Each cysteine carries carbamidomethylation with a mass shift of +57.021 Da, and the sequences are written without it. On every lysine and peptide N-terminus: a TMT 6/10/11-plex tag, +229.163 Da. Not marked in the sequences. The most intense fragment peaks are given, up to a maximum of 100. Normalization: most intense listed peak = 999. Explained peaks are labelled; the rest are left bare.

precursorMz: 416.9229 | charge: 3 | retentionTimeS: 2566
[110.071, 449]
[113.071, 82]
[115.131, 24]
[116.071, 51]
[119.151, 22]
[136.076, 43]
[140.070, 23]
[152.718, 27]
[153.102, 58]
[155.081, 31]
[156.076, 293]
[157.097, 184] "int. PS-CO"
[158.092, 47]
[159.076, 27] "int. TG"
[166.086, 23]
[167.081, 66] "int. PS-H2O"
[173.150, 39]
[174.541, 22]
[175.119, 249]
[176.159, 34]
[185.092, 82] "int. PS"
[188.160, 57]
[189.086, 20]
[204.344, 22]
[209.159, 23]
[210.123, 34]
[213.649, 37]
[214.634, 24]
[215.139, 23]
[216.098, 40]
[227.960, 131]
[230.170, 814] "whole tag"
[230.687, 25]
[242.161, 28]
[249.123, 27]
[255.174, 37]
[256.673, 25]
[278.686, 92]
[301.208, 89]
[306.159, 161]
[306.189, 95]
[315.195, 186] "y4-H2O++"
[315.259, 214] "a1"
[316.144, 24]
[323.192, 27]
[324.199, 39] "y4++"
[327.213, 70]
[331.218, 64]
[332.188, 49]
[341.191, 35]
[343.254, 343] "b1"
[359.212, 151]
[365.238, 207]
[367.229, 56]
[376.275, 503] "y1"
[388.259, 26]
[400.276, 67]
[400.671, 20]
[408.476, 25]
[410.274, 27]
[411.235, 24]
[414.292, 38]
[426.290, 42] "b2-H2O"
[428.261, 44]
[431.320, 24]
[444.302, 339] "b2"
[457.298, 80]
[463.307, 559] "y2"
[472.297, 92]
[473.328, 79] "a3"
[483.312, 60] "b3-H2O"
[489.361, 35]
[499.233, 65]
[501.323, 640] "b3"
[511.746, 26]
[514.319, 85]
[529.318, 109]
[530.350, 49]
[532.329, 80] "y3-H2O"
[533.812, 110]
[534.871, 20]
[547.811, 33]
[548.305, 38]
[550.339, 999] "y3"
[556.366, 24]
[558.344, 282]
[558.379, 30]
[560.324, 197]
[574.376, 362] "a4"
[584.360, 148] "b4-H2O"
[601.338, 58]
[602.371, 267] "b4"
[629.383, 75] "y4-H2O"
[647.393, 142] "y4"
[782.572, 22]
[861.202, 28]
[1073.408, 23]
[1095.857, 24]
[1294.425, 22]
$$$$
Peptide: LTGTPSSK
ID confidence: 0.99
Chemical formula: C49[13C]8H99N11[15N]2O17 | Explained intensity: 56% | From protein: Myosin heavy chain, non-muscle (zip, Q99323) | Species: Drosophila melanogaster

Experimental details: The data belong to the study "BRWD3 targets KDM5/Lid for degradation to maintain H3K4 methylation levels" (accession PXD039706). The sample material stems from Drosophila melanogaster. Sample conditions: material: embryos; time: 18-24 h after egg laying; extract: anti-HA immunoprecipitation; mixed conditions: BRWD3-HA IP and Oregon-R control IP, 3 replicates each. The digest was prepared with trypsin. These are HCD spectra acquired on Orbitrap Fusion.